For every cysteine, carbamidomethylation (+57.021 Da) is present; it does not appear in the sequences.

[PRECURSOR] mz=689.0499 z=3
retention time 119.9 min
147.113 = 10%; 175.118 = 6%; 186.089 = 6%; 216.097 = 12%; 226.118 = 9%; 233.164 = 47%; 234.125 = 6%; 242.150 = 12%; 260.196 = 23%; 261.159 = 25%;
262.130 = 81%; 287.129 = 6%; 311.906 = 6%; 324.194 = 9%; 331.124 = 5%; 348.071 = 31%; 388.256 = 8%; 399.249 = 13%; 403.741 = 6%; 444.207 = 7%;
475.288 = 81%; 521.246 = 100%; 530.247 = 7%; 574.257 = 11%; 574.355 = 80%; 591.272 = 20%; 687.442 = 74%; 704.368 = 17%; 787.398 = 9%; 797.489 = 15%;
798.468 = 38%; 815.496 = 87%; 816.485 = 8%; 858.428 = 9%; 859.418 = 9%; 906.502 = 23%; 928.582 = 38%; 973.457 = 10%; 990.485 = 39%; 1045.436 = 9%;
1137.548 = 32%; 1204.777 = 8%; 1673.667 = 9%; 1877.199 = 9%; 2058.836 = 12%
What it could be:
1) IFTDNITANFLQLVSQLK | almost certain, 99%
Modified residues: none | Elemental formula: C95H153N23O28 | Mass error: +1.1 ppm | Share of listed intensity explained: 68% | Cleavages seen: 12 of 17 | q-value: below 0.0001 | Organism: Sordaria macrospora | Precursor neutral mass: 2064.128 Da | Residues whose order the peaks leave open: I1-F2, T3-N5, T7-N9
Fragment assignments:
mz,ion
815.496,y_7
475.288,y_4
574.355,y_5
687.442,y_6
233.164,a_2
990.485,b_9
928.582,y_8
798.468,y_7-NH3
1137.548,b_10
261.159,b_2
260.196,y_2
591.272,b_5
704.368,b_6
797.489,y_7-H2O
399.249,y_7-H2O^2
216.097,int(SQ)
242.150,int(LQ)
574.257,b_5-NH3
973.457,b_9-NH3
147.113,y_1
858.428,b_8-H2O
859.418,b_8-NH3
787.398,b_7-H2O
388.256,y_3
444.207,int(TDNI)
186.089,int(AN)
331.124,int(TDN)

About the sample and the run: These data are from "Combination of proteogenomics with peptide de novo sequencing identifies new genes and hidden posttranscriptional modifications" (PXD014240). The material is from Sordaria macrospora. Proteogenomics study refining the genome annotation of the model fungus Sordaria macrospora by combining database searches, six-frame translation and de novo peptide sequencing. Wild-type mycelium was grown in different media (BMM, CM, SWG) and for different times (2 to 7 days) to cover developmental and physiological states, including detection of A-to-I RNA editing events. Cleaved with trypsin.